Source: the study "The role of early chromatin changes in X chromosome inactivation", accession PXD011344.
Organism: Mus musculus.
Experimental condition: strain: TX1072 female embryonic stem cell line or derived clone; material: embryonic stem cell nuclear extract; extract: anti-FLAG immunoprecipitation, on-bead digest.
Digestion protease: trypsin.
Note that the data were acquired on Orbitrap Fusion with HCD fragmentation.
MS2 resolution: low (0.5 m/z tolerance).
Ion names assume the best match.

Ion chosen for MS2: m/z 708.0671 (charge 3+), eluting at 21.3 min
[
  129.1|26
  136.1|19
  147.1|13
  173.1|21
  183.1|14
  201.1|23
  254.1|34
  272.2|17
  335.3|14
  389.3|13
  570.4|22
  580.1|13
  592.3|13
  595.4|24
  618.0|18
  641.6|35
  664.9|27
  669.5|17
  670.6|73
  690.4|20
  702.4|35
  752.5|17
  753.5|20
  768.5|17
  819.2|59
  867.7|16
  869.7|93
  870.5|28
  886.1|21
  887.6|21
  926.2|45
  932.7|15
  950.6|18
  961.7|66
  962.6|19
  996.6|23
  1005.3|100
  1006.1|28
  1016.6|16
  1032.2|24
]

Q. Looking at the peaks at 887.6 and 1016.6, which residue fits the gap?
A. Measured gap 129.0 versus residue mass 129.0: a match to glutamate (E).

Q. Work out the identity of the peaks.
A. y1 (147.1) | y3 (389.3) | y8 (887.6) | y9 (1016.6) | y15^2 (819.2) | y16^2 (869.7) | y16^3 (580.1) | y17^2 (926.2) | y17^3 (618.0) | y18^2 (961.7) | y18^3 (641.6) | y19^2 (1005.3) | y19^3 (670.6) | b2 (201.1) | b3 (272.2) | b17^2 (867.7) | y1-18 (129.1) | y5-18 (570.4) | y8-17 (870.5) | b2-18 (183.1) | b3-18 (254.1) | a2 (173.1) | p-18^3 (702.4)

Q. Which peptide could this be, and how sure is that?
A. ISALTGHLANKEAEVAKLEK
Estimated probability: 0.99